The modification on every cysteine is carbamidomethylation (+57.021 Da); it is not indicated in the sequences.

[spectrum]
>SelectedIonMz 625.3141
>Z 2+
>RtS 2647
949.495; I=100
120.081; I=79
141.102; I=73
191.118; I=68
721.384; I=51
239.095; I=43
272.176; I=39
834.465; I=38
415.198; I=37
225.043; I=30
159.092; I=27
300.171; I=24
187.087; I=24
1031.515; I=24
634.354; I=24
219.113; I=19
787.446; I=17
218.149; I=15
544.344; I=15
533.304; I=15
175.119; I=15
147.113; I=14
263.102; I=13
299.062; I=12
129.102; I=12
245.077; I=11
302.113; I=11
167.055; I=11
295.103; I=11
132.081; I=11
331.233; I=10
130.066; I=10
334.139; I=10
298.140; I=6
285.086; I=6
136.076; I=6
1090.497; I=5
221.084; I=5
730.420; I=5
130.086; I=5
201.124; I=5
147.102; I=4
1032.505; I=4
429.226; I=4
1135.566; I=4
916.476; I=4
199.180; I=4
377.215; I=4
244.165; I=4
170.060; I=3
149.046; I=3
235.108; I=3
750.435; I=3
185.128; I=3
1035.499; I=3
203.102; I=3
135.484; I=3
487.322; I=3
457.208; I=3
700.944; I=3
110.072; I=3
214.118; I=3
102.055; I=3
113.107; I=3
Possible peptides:
1. AFDEGWGGVIAK - 99%
Molecular formula: C58H84N14O17
Precursor error: -0.2 ppm
From protein: dihydropyrimidine dehydrogenase (NADP(+)) (Os02g0736400, A0A0A0QMT3)
Organism: Oryza sativa
Observed mass: 1248.614 Da
Order not fixed by the main ion series: A1-F2, G8-V9
Peaks accounted for:
| m/z | ion |
|---|---|
| 102.055 | E immonium |
| 120.081 | F immonium |
| 129.102 | y1-H2O |
| 130.086 | y1-NH3 |
| 147.113 | y1 |
| 159.092 | W immonium |
| 191.118 | a2 |
| 201.124 | y2-NH3 |
| 214.118 | internal GGV |
| 218.149 | y2 |
| 219.113 | b2 |
| 331.233 | y3 |
| 334.139 | b3 |
| 487.322 | y5 |
| 544.344 | y6 |
| 730.420 | y7 |
| 787.446 | y8 |
| 916.476 | y9 |
| 1031.515 | y10 |

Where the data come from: The material is from Oryza sativa. Conditions of this sample: material: etiolated seedlings; treatment: ethylene; dose: 10 μL/L; time: 8 h ethylene, 2-day-old seedlings; extract: GFP-Trap immunoprecipitation. Protein digestion was performed with trypsin. Source instrument: Q Exactive.